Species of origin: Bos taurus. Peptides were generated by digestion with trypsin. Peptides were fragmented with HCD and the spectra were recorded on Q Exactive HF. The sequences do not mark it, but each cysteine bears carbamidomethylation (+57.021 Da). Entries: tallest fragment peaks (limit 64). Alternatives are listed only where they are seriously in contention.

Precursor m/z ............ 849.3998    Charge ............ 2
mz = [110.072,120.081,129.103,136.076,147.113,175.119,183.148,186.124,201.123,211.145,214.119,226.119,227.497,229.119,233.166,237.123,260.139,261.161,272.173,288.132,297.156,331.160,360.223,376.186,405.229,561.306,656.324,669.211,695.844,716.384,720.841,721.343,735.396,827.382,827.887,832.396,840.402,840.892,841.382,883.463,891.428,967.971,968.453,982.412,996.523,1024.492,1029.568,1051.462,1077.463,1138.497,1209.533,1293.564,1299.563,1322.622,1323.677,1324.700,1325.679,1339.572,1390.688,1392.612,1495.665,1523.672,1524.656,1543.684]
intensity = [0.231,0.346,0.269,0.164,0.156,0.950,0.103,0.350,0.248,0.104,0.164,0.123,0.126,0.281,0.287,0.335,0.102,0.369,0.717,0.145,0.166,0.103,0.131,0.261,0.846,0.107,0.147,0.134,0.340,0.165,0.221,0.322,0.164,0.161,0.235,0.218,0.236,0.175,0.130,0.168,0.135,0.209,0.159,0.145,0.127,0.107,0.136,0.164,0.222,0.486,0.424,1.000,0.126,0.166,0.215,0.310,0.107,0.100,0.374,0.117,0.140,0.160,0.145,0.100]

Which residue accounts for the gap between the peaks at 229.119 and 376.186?
Subtraction gives 147.067, which matches the residue mass of phenylalanine (F) (147.068).

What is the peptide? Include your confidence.
DLFLASCSQDCLIR (very strong)

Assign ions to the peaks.
175.119 is y1, 1138.497 is y9, 1209.533 is y10, 120.081 is imm. F, 229.119 is b2, 376.186 is b3, 201.123 is a2, 840.402 is p-18^2, 840.892 is p-17^2, 1322.622 is y11, 1051.462 is y8, 1523.672 is b13, 891.428 is y7, 1392.612 is b12-18

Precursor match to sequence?
Using the theoretical m/z of 849.4029, one obtains an error of -3.7 ppm.